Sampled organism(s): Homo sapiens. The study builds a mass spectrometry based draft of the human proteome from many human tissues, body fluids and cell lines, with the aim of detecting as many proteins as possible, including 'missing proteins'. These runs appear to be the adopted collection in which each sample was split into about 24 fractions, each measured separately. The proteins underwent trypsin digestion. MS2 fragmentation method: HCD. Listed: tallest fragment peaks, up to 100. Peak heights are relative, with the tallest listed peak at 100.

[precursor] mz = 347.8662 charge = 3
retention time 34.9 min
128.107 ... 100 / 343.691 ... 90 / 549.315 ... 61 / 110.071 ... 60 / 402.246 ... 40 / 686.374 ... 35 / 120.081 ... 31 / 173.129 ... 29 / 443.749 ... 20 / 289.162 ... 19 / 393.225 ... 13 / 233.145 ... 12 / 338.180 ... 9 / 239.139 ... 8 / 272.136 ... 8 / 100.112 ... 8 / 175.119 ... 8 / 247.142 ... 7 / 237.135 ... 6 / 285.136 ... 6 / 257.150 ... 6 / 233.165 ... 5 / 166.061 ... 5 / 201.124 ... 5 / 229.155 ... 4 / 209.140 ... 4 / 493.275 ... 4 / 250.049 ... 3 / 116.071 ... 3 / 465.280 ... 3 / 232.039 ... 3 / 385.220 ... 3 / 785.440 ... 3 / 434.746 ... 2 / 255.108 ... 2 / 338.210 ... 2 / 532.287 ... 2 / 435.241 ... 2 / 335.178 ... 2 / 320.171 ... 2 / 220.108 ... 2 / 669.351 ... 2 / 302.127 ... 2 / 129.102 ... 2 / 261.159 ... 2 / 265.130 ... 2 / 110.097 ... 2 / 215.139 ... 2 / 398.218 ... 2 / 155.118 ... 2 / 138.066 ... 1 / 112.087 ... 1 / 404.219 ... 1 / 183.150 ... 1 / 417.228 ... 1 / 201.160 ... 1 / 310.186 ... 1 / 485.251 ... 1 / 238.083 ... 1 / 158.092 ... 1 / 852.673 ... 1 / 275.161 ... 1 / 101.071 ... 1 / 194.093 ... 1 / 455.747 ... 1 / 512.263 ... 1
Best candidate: (ac)-ITVHFINR 0.99
Modified residues: acetylation on the N-terminus
Molecular formula: C48H76N14O12
Theoretical neutral mass: 1040.5767 Da
Matched intensity: 91%
Bonds covered: 7 of 7
From protein: Adrenodoxin, mitochondrial (FDX1, P10109)
Position in protein: 67-74
Taxon: Homo sapiens
Neutral mass: 1040.577 Da
What each peak is: 175.12 y1 +R, 289.16 y2 +N, 402.25 y3 +I, 549.32 y4 +F, 275.16 y4++, 686.37 y5 +H, 343.69 y5++, 785.44 y6 +V, 393.23 y6++, 443.75 y7++ +T, 257.15 b2 +(ac)-IT, 493.28 b4 +VH, 247.14 b4++, 158.09 y1-NH3, 272.14 y2-NH3, 385.22 y3-NH3, 532.29 y4-NH3, 669.35 y5-NH3, 335.18 y5-NH3++, 434.75 y7-H2O++, 239.14 b2-H2O, 338.21 b3-H2O, 128.11 a1, 229.16 a2, 465.28 a4, 173.13 internal TV-CO, 201.12 internal TV, 209.14 internal VH-CO, 233.17 internal FI-CO, 237.14 internal VH, 261.16 internal FI, 285.14 internal HF, 320.17 internal TVH-H2O, 338.18 internal TVH, 398.22 internal HFI, 485.25 internal TVHF, 512.26 internal HFIN, 110.07 imm. H, 112.09 imm. R-NH3, 120.08 imm. F